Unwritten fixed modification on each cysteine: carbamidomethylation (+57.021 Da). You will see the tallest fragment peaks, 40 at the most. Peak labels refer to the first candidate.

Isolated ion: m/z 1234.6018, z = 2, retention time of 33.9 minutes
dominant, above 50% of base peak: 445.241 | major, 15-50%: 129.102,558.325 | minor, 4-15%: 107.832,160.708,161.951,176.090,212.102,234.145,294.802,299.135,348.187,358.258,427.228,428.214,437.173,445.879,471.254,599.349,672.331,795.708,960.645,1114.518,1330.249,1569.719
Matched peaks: y2 +SK at 234.145; y3 +N at 348.187; y4 +P at 445.241; y5 +L at 558.325; b4 at 471.254; b5 +K at 599.349; b13 at 1569.719; y1-H2O at 129.102; y4-H2O at 427.228; y4-NH3 at 428.214; PN internal at 212.102; PNS internal at 299.135
Top candidate: IKNDKGEDYYLDDNGGILPNSK
Conf.: probable, 90%
Elemental formula: C107H166N28O39
Error: +1.0 ppm
Share of listed intensity explained: 70%
Backbone bonds with an ion: 7 of 21
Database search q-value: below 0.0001
Measured neutral mass: 2467.189 Da

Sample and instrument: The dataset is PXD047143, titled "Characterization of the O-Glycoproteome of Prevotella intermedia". Sample origin: Prevotella intermedia ATCC 25611 = DSM 20706. Recorded for this sample: strain: ATCC 25611. The protease here was trypsin. Note that the instrument was Orbitrap Fusion Lumos.